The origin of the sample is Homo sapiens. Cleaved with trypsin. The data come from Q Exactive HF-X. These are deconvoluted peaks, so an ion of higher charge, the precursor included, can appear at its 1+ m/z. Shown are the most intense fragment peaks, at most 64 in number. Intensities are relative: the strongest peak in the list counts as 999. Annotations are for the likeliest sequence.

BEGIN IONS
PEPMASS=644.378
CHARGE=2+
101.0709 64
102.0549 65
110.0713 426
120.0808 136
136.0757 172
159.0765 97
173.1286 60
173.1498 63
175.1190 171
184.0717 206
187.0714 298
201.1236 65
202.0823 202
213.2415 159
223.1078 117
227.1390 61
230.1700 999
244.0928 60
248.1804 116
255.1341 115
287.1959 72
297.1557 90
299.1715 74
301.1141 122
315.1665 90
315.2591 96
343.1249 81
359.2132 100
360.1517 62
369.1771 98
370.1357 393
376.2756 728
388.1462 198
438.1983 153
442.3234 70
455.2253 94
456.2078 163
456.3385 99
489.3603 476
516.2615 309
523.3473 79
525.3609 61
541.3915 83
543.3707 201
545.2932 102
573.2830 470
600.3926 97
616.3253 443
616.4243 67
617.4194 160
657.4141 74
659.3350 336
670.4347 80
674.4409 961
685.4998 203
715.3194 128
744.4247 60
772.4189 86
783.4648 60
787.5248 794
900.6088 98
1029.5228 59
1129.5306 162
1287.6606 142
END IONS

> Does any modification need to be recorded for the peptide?
The answer is yes: a TMT 6/10/11-plex tag on K10.

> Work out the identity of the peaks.
y1 at 376.2756, y2 at 489.3603, y3 at 617.4194, y4 at 674.4409, y5 at 787.5248, y6 at 900.6088, b2 at 187.0714, b3 at 301.1141, b4 at 388.1462, y3-NH3 at 600.3926, y4-NH3 at 657.4141, b4-H2O at 370.1357, a2 at 159.0765, a4 at 360.1517, internal NSI-H2O at 297.1557, internal LGQ at 299.1715, internal NSI at 315.1665, Imm-Q at 101.0709, Imm-E at 102.0549, tag ion at 230.1700

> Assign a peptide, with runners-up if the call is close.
{"GENSILGQLK(+229.16)": "99%"}

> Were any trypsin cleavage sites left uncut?
The peptide contains none.